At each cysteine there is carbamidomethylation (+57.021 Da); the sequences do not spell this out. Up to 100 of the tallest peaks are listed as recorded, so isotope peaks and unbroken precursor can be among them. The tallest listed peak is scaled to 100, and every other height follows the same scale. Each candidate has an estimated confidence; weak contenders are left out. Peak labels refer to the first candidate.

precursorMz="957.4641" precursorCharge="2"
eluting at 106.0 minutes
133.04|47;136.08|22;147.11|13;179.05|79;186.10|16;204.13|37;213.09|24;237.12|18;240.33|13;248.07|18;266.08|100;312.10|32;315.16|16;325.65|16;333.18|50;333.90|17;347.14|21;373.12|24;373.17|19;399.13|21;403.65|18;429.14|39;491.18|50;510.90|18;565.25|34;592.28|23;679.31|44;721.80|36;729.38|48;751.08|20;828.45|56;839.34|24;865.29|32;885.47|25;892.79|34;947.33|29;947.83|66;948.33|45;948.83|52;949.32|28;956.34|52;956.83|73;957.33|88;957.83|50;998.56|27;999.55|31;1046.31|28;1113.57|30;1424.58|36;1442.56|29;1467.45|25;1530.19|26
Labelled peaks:
y1 +C: 179.05
y2 +S: 266.08
y3 +Y: 429.14
b3 +KED: 373.17
b7: 729.38
b8 +V: 828.45
b9 +G: 885.47
b10 +I: 998.56
b11 +D: 1113.57
y2-H2O: 248.07
C(cam) immonium: 133.04
Y immonium: 136.08
Peptide: KEDVGTVVGIDLGTTYSC
Confidence: 99%
Modified residues: only the fixed ones; Error: +2.5 ppm; Explained intensity: 28%; Termini: one end was not made by the enzyme; Order not shown by the fragments: K1-D3, V4-V7, L12-T15

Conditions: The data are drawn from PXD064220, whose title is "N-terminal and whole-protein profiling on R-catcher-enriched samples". The sample: organism: Homo sapiens; material: cell line lysate, R-catcher-enriched proteins; treatment: R-catcher pull-down (N-terminal arginylation binder); extract: whole-protein tryptic digest, high-pH RPLC fractionated; fraction: high-pH fraction 02. The digestion used trypsin. Instrument: Q Exactive, HCD.